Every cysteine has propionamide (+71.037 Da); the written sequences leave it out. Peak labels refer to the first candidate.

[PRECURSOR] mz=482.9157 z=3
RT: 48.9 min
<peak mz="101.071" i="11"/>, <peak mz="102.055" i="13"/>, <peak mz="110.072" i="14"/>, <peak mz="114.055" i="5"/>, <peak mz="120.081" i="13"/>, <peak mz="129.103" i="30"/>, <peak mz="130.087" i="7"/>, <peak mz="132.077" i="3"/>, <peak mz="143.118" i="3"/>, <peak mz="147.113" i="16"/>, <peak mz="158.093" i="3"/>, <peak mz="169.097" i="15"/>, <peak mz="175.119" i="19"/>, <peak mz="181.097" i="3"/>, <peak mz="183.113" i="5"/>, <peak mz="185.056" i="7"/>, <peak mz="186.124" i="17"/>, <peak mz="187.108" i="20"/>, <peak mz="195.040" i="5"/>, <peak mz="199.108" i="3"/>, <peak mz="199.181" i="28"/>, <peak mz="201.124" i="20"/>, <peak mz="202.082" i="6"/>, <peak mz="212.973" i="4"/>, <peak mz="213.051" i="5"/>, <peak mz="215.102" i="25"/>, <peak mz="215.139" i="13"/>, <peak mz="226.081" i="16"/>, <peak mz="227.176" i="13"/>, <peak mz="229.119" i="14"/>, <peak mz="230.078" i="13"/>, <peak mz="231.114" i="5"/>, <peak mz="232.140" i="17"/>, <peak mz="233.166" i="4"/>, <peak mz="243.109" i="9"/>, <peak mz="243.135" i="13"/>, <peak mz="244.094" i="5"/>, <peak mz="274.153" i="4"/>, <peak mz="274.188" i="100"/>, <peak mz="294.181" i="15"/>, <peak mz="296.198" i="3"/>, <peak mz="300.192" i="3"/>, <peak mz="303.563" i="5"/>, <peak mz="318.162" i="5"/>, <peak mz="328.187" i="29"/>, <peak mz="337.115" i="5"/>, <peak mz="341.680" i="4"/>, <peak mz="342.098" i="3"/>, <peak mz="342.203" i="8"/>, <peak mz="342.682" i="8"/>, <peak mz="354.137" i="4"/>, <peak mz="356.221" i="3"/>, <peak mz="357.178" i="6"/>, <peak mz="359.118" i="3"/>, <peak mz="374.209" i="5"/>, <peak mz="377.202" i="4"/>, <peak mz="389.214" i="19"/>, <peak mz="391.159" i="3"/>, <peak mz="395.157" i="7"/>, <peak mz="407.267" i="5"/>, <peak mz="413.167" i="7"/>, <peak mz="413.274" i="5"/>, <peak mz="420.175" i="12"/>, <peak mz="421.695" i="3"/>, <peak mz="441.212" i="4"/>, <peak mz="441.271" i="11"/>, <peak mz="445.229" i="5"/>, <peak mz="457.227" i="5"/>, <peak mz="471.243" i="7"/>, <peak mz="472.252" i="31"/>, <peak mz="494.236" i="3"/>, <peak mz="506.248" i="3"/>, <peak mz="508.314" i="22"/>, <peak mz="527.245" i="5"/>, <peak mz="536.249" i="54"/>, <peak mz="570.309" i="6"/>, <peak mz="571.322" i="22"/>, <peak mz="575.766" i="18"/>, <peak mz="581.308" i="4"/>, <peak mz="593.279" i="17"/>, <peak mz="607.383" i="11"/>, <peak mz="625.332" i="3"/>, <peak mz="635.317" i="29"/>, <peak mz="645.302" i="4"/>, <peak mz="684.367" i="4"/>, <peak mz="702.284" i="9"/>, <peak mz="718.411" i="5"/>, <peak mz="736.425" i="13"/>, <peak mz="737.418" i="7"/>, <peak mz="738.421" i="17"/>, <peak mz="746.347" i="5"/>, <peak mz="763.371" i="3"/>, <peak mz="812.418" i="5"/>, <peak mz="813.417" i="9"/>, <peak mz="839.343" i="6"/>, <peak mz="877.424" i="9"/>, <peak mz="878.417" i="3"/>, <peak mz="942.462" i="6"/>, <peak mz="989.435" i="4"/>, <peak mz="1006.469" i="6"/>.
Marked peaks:
175.119	y1
274.188	y2
389.214	y3
536.249	y4
635.317	y5
318.162	y5++
763.371	y6
877.424	y7
1006.469	y8
215.102	b2
328.187	b3
441.271	b4
570.309	b5
812.418	b7
158.093	y1-NH3
472.252	y4-CH4SO
571.322	y5-CH4SO
746.347	y6-NH3
813.417	y7-CH4SO
942.462	y8-CH4SO
989.435	y8-NH3
187.108	a2
300.192	a3
413.274	a4
342.203	int. DIL
356.221	int. ILE
357.178	int. LEN
471.243	int. DILE
101.071	immonium Q
102.055	immonium E
Interpretation: VDILENQVM(+15.99)DVR [more likely than not, 70%]; else VDLLENQVM(+15.99)DVR [less likely, 30%]
Neutral mass: 1445.725 Da

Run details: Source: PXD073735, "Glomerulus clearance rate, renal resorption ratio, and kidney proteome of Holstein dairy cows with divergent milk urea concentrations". Sample source (organism): Bos taurus. Sample conditions: strain: German Holstein; material: kidney cortex and medulla; medium: total mixed ration, 15% crude protein. Cleaved with trypsin. The measurements were made on Q Exactive HF.